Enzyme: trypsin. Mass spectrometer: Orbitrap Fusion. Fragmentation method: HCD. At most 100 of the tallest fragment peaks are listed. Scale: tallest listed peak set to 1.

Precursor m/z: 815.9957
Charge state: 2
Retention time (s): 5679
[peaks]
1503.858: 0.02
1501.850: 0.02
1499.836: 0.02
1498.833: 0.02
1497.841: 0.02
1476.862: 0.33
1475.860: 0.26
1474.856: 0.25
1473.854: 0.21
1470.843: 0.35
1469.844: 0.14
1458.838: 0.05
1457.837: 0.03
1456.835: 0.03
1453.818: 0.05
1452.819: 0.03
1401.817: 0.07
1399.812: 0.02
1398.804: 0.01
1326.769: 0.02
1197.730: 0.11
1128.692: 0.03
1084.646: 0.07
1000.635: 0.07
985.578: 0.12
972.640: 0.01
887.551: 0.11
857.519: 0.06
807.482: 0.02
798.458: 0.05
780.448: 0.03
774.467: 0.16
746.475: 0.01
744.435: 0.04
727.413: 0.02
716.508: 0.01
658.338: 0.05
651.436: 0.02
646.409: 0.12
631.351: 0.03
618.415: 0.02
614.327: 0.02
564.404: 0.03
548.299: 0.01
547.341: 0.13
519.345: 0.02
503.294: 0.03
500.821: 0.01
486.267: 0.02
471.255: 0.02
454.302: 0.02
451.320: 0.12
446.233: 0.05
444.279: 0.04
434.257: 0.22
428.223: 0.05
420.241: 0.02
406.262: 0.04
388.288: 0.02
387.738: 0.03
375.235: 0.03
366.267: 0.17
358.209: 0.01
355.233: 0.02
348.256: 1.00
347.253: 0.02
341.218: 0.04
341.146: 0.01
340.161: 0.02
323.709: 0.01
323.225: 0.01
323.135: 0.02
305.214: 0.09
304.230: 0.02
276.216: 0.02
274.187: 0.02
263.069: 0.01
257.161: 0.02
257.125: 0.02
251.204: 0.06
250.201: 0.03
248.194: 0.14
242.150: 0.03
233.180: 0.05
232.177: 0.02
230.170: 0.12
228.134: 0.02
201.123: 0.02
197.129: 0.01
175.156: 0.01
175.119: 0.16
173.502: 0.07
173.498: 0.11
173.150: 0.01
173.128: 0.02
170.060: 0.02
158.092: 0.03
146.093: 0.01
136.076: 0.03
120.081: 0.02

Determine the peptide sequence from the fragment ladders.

The precursor at m/z 815.9957, charge 2+, has a neutral mass of 1629.977 Da.

Beginning at water plus a proton (19.018), read the y ions from the C-terminus:
y1 175.119: +156.101 = R
y2 274.187: +99.068 = V
y3 375.235: +101.048 = T
y4 503.294: +128.059 = Q
y5 631.351: +128.057 = Q
y6 744.435: +113.084 = L/I
y7 857.519: +113.084 = L/I
y8 985.578: +128.059 = Q
y9 1084.646: +99.068 = V
y10 1197.730: +113.084 = L/I
Gap between the last y ion and the whole peptide (MH+): 433.25 = E with the terminal +304.21

From the N-terminus, the b series, with one proton (1.007) as its origin:
b1 434.257: +433.250 = E with the terminal +304.21
b2 547.341: +113.084 = L/I
b3 646.409: +99.068 = V
b4 774.467: +128.058 = Q
b5 887.551: +113.084 = L/I
b6 1000.635: +113.084 = L/I
b7 1128.692: +128.057 = Q

The matched peptide is [TMTpro]-ELVQLLQQTVR, calculated mass 1629.974 Da. Note that the steps do not separate L from I.

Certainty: near certain
Peak identities: y1-NH3 = 158.092; y1 = 175.119; y2-NH3 = 257.161; y2 = 274.187; intact tag = 305.214; int. LVQ = 341.218; int. QLL = 355.233; y3-NH3 = 358.209; y3 = 375.235; a1 = 406.262; b1 = 434.257; int. LVQL = 454.302; int. LQQT = 471.255; y4-NH3 = 486.267; y4 = 503.294; a2 = 519.345; b2 = 547.341; y5-NH3 = 614.327; a3 = 618.415; y5 = 631.351; b3 = 646.409; y6-NH3 = 727.413; y6 = 744.435; a4 = 746.475; b4 = 774.467; prec-NH3++ = 807.482; y7 = 857.519; b5 = 887.551; a6 = 972.640; y8 = 985.578; b6 = 1000.635; y9 = 1084.646; b7 = 1128.692; y10 = 1197.730